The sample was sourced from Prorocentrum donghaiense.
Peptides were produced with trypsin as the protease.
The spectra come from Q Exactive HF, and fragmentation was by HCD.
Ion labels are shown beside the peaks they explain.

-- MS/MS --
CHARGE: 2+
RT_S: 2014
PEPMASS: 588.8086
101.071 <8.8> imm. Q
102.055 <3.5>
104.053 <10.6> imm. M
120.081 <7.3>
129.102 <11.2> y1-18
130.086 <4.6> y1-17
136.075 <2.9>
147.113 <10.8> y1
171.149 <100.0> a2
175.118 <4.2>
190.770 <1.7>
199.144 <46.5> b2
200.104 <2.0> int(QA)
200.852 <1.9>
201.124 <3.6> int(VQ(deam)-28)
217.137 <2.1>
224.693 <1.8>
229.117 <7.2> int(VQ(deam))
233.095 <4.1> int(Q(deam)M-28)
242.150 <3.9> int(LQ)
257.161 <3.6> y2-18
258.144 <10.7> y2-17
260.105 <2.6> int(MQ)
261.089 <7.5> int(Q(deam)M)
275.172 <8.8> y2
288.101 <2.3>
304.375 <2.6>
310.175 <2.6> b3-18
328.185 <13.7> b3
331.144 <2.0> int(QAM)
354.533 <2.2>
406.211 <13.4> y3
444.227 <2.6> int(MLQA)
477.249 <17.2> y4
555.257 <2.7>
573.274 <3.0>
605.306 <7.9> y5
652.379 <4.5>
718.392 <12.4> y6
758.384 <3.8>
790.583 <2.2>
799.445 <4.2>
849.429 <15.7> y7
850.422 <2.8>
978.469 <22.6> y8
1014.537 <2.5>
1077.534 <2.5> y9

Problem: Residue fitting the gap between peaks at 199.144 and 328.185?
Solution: The step is 129.041; glutamine (Q) with deamidation has residue mass 129.043 and matches it.

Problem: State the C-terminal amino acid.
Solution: K, that is, lysine.

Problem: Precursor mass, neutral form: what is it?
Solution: The calculation (m/z − 1.00728) × 2 returns 1175.603 Da.

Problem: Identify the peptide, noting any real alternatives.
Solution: VVQ(deam)MLQAMQK (prob. 0.99)

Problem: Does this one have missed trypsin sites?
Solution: Missed sites: 0.

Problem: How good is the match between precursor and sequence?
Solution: By calculation the m/z is 588.8094, which means an error of -1.4 ppm.

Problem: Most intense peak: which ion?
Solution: m/z 171.149 is labelled a2, which refers to the first 2 residues (VV), charge 1+, minus CO.

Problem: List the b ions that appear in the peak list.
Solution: b2 and b3.